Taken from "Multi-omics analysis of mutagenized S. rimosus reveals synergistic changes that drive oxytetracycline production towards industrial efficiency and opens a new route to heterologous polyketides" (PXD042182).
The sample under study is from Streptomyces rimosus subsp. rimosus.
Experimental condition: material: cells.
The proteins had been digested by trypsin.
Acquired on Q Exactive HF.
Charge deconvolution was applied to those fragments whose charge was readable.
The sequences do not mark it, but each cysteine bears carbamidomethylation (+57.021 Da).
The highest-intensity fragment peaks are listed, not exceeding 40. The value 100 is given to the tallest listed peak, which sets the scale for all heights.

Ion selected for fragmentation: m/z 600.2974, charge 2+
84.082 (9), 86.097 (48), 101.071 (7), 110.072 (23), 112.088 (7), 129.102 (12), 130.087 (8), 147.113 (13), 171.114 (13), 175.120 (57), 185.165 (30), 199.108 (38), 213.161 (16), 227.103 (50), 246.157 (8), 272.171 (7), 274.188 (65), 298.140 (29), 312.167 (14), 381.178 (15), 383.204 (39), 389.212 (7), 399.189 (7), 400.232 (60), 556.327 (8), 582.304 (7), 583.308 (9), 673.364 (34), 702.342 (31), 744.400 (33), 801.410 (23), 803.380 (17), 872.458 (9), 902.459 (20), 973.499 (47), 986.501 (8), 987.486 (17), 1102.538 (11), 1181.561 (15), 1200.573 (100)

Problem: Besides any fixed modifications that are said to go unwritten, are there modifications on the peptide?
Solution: No, there is none to report.

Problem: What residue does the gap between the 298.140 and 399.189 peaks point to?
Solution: Gap of 101.049 observed, consistent with residue mass 101.048 for threonine (T).

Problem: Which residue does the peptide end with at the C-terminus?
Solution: R = arginine.

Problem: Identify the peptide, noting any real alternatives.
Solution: PEATVTPDDVR
How sure: high, 99%

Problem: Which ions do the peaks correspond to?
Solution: 274.188 y2; 175.120 y1; 227.103 b2; 973.499 y9; 199.108 a2; 702.342 y6; 298.140 b3; 801.410 y7; 902.459 y8; 381.178 b4-H2O; 1102.538 y10; 399.189 b4; 112.088 Imm-R-NH3; 389.212 y3

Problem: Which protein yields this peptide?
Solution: L-threonine dehydratase catabolic TdcB (tdcB2, A0ABY3Z785), residues 2 to 12.

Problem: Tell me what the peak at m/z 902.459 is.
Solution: The signal at m/z 902.459 corresponds to y8, namely the last 8 residues (TVTPDDVR), charge 1+.